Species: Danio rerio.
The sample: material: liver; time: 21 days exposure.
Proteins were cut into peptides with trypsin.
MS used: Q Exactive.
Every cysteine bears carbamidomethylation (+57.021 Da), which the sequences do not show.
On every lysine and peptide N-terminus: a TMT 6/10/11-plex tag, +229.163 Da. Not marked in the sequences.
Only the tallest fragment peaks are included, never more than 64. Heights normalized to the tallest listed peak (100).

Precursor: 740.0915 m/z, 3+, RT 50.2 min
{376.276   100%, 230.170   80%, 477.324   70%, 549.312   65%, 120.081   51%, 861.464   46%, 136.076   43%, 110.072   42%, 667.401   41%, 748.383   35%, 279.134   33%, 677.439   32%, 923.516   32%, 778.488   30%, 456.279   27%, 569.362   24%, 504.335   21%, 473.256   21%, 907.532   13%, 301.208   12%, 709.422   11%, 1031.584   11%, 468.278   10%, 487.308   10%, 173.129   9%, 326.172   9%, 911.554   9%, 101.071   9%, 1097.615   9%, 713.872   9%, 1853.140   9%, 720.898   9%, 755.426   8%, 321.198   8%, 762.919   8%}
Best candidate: SIRPLDADTIETSITK 0.90
Modifications: only the fixed ones
Formula: C91[13C]8H170N22[15N]2O32
Monoisotopic mass: 2217.2622 Da
Error: -4.3 ppm
Share of listed intensity explained: 50%
Bonds covered: 7 of 15
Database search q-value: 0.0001
Protein match: Pyruvate dehydrogenase E1 component subunit beta (pdhb, Q7T368)
Protein positions: 270-285
Marked peaks: 230.170 (tag ion), 326.172 (internal-PLD), 376.276 (y1+), 456.279 (b6++), 477.324 (y2+), 549.312 (b8++), 569.362 (b3-NH3+), 677.439 (y4+), 720.898 (b11++), 778.488 (y5+), 907.532 (y6+), 911.554 (b6+), 1097.615 (b8+)